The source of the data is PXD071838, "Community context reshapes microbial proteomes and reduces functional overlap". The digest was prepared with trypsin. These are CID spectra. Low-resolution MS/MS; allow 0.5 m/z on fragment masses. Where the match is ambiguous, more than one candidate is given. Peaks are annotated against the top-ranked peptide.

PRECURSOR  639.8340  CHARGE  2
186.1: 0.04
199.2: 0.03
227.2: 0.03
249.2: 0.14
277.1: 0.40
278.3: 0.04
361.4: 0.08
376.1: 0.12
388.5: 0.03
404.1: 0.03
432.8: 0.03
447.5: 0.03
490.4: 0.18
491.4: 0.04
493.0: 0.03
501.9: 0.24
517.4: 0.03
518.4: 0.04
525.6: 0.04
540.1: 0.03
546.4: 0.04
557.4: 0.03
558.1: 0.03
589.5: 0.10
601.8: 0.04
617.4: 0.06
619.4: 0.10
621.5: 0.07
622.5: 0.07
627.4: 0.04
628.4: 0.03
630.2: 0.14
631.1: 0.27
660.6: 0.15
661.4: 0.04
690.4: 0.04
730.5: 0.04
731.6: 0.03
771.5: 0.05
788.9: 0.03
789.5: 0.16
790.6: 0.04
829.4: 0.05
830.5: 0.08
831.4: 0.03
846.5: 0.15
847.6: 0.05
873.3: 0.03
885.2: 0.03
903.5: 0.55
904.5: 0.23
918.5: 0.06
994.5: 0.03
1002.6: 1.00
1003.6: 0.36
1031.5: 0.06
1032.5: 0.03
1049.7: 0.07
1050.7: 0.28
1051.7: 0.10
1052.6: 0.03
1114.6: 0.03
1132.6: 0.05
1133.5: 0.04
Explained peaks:
y3 +LTK	361.4
y5 +VE	589.5
y6 +A	660.6
y8 +GE	846.5
y9 +G	903.5
y10 +V	1002.6
y10(2+)	501.9
b2 +FE	277.1
b3 +V	376.1
b6 +GGE	619.4
b7 +A	690.4
b9 +VE	918.5
b10 +L	1031.5
b11 +T	1132.6
y8-NH3	829.4
a2	249.2
y4 or b5	490.4
y7 or b8	789.5
precursor-H2O(2+)	631.1
y6 13C	661.4
y8 13C	847.6
y9 13C	904.5
y10 13C	1003.6
b10 13C	1032.5
b11 13C	1133.5
Assignment: FEVGGEAVELTK (0.99)
Modified residues: none
Elemental formula: C57H91N13O20
Error: +2.4 ppm
Cleavages seen: 8 of 11
Source protein: Isoleucine--tRNA ligase (ileS, A0A1M6B3W7)
Taxon: Butyrivibrio fibrisolvens
Stretches of unproven order: F1-E2, G5-E6, V8-E9